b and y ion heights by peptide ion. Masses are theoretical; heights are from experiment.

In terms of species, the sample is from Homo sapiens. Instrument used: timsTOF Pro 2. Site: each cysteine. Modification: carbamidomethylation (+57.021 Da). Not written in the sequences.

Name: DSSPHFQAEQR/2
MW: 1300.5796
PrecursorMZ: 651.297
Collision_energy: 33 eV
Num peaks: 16
290.0983 267 b3
303.1775 363 y2
387.1510 290 b4
432.2201 136 y3
503.2572 278 y4
524.2100 551 b5
631.3158 999 y5
671.2784 57 b6
778.3842 715 y6
799.3369 159 b7
870.3741 131 b8
915.4431 505 y7
999.4166 62 b9
1012.4959 562 y8
1099.5280 119 y9
1127.4752 216 b10

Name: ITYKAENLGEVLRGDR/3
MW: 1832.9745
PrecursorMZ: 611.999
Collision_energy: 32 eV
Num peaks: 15
347.1674 370 y3
358.2141 236 y6(2+)
451.2462 247 y8(2+)
467.2556 152 b8(2+)
507.7882 79 y9(2+)
564.8096 544 y10(2+)
577.3344 118 b5
629.3309 376 y11(2+)
664.8495 999 y12(2+)
666.3639 309 b12(2+)
728.8970 528 y13(2+)
810.4286 292 y14(2+)
860.9525 298 y15(2+)
901.4850 118 y8
1014.5691 253 y9

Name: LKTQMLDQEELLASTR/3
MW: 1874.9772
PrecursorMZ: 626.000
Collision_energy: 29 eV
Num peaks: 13
363.1987 666 y3
434.2358 999 y4
479.7549 104 b8(2+)
544.2762 937 b9(2+)
547.3198 947 y5
602.3331 583 b5
660.4039 375 y6
789.4465 385 y7
830.4440 416 b7
918.4891 114 y8
958.5026 239 b8
1087.5452 146 b9
1329.6719 135 b11

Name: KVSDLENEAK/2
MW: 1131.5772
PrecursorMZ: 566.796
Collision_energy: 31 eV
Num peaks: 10
347.1925 337 y3
461.2354 385 y4
590.2780 638 y5
672.3563 999 b6
703.3621 253 y6
786.3992 253 b7
905.4211 759 y8
915.4418 313 b8
986.4789 120 b9
1004.4895 590 y9

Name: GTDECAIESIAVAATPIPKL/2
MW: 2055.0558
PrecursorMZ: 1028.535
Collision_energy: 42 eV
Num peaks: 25
357.2496 424 y3
403.1460 414 b4
563.1766 504 b5
567.3865 878 y5
634.2137 999 b6
668.4341 525 y6
739.4713 424 y7
747.2978 111 b7
810.5084 676 y8
876.3404 383 b8
909.5768 404 y9
963.3724 101 b9
980.6139 434 y10
1076.4564 404 b10
1093.6980 303 y11
1147.4935 535 b11
1180.7300 717 y12
1246.5620 282 b12
1309.7726 969 y13
1317.5991 545 b13
1388.6362 101 b14
1422.8567 394 y14
1489.6840 282 b15
1493.8938 928 y15
1699.8207 131 b17

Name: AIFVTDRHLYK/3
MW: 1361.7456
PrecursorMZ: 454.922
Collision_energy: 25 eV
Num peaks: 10
310.1761 999 y2
423.2602 966 y3
466.7511 119 y7(2+)
516.2853 380 y8(2+)
589.8195 782 y9(2+)
646.3615 119 y10(2+)
716.4202 109 y5
831.4471 369 y6
932.4948 467 y7
1031.5632 119 y8

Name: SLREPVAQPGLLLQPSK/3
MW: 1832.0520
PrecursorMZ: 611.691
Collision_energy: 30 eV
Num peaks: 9
331.1976 599 y3
476.7949 375 y9(2+)
572.3402 999 y5
682.3882 150 b6
753.4254 137 b7
798.5084 150 y7
855.5298 425 y8
881.4839 724 b8
952.5826 125 y9

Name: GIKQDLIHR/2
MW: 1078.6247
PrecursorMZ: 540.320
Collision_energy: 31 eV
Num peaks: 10
312.1779 576 y2
425.2619 93 y3
427.2664 999 b4
538.3460 549 y4
542.2933 542 b5
653.3729 880 y5
655.3774 152 b6
781.4315 522 y6
905.5203 318 b8
909.5265 582 y7